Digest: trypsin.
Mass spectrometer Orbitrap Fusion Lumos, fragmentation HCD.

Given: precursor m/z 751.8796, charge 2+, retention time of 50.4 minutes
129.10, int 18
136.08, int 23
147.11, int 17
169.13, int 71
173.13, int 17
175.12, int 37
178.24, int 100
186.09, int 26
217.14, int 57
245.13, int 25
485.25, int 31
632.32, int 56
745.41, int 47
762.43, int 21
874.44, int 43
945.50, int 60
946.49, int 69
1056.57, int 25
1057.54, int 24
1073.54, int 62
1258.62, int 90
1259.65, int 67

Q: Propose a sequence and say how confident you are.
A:
  LMGQQAEIFFYR (prob. 0.99)

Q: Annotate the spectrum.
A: 136.08 (immonium Y), 175.12 (y1), 186.09 (int(GQ)), 217.14 (a2), 245.13 (b2), 485.25 (y3), 632.32 (y4), 745.41 (y5), 874.44 (y6), 945.50 (y7), 1073.54 (y8), 1258.62 (y10)

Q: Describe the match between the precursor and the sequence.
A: Error +3.9 ppm vs. calculated m/z 751.8767.